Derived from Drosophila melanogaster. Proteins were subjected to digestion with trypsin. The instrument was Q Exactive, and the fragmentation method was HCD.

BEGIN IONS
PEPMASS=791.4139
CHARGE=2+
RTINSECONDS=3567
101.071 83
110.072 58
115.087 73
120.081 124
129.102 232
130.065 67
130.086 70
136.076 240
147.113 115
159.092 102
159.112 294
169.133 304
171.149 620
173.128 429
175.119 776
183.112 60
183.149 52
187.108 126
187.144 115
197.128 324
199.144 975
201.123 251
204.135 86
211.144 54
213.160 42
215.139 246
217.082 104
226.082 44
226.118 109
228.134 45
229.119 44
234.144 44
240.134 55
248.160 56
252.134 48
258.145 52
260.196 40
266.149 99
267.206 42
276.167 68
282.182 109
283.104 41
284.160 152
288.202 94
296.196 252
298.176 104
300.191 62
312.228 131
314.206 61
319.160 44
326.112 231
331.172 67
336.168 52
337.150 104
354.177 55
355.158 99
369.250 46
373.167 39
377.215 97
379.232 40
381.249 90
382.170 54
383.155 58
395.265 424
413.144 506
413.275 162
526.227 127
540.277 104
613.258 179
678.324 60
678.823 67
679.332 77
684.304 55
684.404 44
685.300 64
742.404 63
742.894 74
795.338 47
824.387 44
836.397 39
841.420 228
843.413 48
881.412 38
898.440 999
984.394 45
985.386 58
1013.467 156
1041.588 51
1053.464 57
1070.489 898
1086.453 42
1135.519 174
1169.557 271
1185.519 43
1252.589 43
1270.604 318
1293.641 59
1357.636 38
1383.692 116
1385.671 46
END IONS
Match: VVITVGDGPGFYTTR - very strong, 99%
Modified residues: none | Formula: C72H112N18O22 | Explained intensity: 60% | Backbone bonds with an ion: 11 of 14 | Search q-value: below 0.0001 | Observed mass: 1580.813 Da | Residues the ladder does not order: P9-F11
Peak annotations: immonium F = 120.081 | immonium Y = 136.076 | a2 = 171.149 | int TV-CO = 173.128 | y1 = 175.119 | int TV-H2O = 183.112 | int IT-CO = 187.144 | int IT-H2O = 197.128 | b2 = 199.144 | int TV = 201.123 | int VI = 213.160 | int IT = 215.139 | int TVG-H2O = 240.134 | int TVG = 258.145 | y2 = 276.167 | int VIT-H2O = 296.196 | b3 = 312.228 | int VIT = 314.206 | y3 = 377.215 | b4-H2O = 395.265 | b4 = 413.275 | y4 = 540.277 | y7-NH3 = 824.387 | y7 = 841.420 | y8-NH3 = 881.412 | y8 = 898.440 | y9 = 1013.467 | y10-NH3 = 1053.464 | y10 = 1070.489 | y11 = 1169.557 | y12-H2O = 1252.589 | y12 = 1270.604 | y13 = 1383.692